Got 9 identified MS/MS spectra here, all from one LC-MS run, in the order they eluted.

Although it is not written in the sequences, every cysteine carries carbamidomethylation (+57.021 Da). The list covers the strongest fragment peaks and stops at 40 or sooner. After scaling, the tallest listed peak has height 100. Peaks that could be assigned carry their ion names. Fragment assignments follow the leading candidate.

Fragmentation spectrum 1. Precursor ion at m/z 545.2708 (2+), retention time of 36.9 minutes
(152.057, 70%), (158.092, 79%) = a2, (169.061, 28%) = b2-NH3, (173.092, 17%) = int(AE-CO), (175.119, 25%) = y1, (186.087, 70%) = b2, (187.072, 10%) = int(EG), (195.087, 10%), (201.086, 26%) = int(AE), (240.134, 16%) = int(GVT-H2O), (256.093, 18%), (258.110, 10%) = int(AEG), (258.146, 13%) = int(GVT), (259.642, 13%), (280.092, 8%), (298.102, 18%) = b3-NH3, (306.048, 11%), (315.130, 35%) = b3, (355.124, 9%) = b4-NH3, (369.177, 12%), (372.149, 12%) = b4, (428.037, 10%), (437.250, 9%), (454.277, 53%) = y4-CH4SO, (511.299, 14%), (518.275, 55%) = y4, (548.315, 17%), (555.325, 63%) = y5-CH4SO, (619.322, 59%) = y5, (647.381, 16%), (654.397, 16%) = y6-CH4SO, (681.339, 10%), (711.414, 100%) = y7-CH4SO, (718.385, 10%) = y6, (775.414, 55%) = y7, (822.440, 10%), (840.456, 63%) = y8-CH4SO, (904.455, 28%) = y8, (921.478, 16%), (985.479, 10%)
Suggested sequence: NAEGVTPVM[+15.9949]R
Confidence in the match: very high, 99%
Not ruled out: nothing close
Protein match: Aromatic amino acid aminotransferase (tyrB, Q5LM44)
Position in protein: 38-47
Taxon: Ruegeria pomeroyi

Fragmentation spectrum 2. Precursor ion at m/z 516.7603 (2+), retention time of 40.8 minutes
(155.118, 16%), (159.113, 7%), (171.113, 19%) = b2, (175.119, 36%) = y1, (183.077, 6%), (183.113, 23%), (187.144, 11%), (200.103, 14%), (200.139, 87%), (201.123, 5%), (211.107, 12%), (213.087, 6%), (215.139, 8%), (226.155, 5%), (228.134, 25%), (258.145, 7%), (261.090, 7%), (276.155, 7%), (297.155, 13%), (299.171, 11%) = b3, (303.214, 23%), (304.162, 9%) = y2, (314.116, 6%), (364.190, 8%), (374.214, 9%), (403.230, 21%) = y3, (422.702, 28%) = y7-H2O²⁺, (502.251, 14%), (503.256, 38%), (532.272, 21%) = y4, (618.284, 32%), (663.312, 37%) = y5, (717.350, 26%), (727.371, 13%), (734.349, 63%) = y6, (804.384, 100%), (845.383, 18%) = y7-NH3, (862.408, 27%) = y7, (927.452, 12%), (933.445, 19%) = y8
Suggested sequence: VAQAMEVER
Confidence in the match: very high, 99%
Not ruled out: nothing close
Protein match: Purine nucleoside phosphorylase (SPO0906, Q5LUZ6)
Position in protein: 53-61
Taxon: Ruegeria pomeroyi
Another precursor seems to contribute: NLSVDEQAR, charge 2, m/z 516.26; its peaks: 228.134 [b2]; 374.214 [y3]; 503.256 [y4]; 618.284 [y5]; 717.350 [y6]; 804.384 [y7]

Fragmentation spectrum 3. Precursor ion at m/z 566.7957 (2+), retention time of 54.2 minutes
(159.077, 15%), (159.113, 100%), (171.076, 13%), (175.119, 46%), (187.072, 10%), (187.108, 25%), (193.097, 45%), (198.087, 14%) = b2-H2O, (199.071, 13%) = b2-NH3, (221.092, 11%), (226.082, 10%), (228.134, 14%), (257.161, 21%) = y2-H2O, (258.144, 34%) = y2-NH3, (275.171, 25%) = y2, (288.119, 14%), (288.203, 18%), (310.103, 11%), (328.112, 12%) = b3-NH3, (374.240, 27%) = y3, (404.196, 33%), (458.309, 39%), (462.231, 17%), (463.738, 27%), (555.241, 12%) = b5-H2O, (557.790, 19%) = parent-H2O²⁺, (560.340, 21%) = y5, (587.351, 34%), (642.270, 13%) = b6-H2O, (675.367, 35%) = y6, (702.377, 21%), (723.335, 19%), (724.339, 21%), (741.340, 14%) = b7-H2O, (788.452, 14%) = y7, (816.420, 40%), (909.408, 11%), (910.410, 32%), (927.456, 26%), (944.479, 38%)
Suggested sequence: QSELDSVVQK
Confidence in the match: very high, 99%
Not ruled out: nothing close
Protein match: Cytoplasmic protein (SPO3566, Q5LMJ7)
Position in protein: 160-169
Taxon: Ruegeria pomeroyi
Another precursor seems to contribute: SVQNDEGLIR, charge 2, m/z 565.79; its peaks: 175.119 [y1]; 187.108 [b2]; 288.203 [y2]; 458.309 [y4]; 587.351 [y5]; 702.377 [y6]; 816.420 [y7]; 944.479 [y8]

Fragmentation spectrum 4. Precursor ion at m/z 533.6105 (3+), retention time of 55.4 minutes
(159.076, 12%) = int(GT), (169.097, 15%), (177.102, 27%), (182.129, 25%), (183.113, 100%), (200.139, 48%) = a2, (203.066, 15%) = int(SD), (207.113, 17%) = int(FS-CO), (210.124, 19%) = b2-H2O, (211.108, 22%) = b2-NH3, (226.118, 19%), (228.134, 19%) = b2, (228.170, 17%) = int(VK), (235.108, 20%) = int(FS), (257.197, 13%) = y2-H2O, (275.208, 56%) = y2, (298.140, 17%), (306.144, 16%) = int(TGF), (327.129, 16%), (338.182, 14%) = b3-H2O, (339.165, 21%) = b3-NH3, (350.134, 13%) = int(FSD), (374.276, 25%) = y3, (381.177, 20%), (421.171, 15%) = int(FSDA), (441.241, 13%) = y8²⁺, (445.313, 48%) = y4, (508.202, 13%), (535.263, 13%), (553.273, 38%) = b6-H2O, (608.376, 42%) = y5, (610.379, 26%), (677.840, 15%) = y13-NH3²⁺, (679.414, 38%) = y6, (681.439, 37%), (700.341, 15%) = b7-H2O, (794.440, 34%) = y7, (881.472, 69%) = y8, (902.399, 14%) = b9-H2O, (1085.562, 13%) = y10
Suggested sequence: QVQGTGFSDAYAVKK
Confidence in the match: very high, 99%
Not ruled out: nothing close
Protein match: Lipoprotein, putative (SPO2738, Q5LPW1)
Position in protein: 279-293
Taxon: Ruegeria pomeroyi

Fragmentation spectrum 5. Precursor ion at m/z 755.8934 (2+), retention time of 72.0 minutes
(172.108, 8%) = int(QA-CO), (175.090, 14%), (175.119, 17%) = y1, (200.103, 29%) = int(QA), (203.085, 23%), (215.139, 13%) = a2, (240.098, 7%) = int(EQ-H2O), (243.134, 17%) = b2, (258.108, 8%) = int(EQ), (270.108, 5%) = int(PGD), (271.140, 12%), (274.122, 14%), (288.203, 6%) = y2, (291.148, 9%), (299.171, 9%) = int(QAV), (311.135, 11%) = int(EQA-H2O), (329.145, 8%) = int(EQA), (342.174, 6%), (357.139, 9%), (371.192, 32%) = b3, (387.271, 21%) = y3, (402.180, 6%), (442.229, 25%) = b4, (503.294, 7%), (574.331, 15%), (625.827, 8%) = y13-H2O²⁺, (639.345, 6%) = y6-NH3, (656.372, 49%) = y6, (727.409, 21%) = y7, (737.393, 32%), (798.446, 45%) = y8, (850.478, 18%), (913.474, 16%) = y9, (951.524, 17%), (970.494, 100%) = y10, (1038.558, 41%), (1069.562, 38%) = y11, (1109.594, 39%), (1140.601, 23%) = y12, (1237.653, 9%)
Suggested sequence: LEQAVGDAAPGDVLR
Confidence in the match: very high, 99%
Not ruled out: nothing close
Protein match: TRAP transporter, 4TM/12TM fusion protein (SPO2186, Q5LRE4)
Position in protein: 740-754
Taxon: Ruegeria pomeroyi

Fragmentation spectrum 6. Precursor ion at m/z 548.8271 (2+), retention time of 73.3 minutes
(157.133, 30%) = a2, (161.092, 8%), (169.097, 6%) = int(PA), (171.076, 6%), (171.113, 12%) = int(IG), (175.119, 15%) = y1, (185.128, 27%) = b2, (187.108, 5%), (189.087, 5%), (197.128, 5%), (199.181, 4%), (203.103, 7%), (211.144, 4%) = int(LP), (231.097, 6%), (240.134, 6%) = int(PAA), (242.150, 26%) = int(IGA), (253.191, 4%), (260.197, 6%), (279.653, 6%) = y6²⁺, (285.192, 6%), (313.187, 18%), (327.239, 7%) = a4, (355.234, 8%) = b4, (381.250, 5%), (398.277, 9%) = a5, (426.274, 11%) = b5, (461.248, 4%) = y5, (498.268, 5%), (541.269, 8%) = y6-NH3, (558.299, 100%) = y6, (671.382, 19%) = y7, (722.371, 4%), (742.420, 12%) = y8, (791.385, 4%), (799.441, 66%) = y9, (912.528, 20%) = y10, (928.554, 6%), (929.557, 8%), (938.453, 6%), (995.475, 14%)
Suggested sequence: ALIGALPAASGR
Confidence in the match: very high, 99%
Not ruled out: nothing close
Protein match: Zinc import ATP-binding protein ZnuC (znuC, Q5LUR8)
Position in protein: 50-61
Taxon: Ruegeria pomeroyi

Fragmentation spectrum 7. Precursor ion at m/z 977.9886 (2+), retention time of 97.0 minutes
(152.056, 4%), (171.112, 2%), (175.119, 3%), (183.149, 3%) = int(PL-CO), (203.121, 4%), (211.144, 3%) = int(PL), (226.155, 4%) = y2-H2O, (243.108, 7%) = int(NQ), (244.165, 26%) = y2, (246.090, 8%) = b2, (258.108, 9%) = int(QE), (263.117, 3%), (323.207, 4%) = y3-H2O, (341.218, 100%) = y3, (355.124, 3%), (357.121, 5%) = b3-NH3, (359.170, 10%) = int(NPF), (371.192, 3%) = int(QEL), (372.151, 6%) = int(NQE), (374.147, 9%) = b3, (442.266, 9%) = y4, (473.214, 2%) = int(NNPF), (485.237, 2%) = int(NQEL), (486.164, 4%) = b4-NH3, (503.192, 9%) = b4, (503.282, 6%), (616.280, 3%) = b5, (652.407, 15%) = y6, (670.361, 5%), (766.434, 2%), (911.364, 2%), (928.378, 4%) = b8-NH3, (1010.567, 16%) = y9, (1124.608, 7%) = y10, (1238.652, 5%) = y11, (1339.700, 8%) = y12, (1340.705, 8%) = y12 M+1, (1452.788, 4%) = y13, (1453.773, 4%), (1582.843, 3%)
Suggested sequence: MNQELTNNPFNPLTPPK
Confidence in the match: very high, 99%
Not ruled out: nothing close
Protein match: DNA-directed RNA polymerase subunit beta' (rpoC, Q5LMQ6)
Position in protein: 1-17
Taxon: Ruegeria pomeroyi

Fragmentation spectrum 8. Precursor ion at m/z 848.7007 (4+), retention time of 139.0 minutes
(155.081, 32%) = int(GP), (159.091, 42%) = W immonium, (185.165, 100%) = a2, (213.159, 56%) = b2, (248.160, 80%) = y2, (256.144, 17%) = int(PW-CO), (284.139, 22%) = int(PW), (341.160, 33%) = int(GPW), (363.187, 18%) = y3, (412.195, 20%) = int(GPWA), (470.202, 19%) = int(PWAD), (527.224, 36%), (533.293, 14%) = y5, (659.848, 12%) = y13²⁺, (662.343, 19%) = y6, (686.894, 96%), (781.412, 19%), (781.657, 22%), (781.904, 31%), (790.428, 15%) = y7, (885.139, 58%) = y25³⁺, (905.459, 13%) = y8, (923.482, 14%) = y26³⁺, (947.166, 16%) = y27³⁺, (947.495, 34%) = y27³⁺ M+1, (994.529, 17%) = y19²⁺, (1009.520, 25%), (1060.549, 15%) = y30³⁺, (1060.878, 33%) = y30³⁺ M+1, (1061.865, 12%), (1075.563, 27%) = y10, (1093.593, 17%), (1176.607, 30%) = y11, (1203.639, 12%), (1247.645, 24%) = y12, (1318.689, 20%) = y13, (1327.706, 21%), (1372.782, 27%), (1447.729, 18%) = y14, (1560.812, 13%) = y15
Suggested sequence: IVGPWADPSIRPDLSQVIEAATGLDKEAVDTK
Confidence in the match: very high, 99%
Not ruled out: nothing close
Protein match: AsmA family protein (SPO0945, Q5LUV7)
Position in protein: 568-599
Taxon: Ruegeria pomeroyi

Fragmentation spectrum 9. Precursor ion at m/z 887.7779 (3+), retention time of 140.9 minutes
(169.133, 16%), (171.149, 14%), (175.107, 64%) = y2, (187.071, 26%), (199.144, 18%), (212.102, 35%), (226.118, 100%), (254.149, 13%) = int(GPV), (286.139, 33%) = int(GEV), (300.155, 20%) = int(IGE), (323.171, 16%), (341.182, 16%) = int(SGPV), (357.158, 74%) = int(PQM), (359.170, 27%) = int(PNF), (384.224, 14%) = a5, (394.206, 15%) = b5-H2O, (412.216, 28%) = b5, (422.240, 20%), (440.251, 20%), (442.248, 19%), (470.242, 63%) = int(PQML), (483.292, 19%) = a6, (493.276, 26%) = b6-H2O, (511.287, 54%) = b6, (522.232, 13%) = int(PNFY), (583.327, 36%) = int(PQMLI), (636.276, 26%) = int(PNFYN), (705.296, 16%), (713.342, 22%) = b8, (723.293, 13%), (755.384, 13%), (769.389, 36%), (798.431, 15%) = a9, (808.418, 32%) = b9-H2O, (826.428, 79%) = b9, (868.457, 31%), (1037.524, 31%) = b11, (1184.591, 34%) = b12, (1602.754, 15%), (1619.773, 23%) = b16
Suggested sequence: ASGPVVSDIPNFYNSAPQMLIGEVVG
Confidence in the match: high, 90%
Not ruled out: nothing close
Protein match: EthD domain-containing protein (SPO0315, Q5LXA1)
Position in protein: 77-102
Taxon: Ruegeria pomeroyi

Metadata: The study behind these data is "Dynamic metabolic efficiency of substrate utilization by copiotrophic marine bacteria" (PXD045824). The study's record names Alteromonas macleodii and Ruegeria pomeroyi DSS-3. Two copiotrophic marine bacteria, Ruegeria pomeroyi DSS-3 and Alteromonas macleodii MIT1002, were grown in batch culture on glucose, acetate, or both at equal carbon equivalents. Growth, uptake, respiration and gene and protein expression were followed through the growth cycle to understand determinants of bacterial growth and carbon use efficiency. Proteomes of biological triplicates were measured by label-free LC-MS/MS. The protease used was trypsin. Spectrometer: Orbitrap Fusion.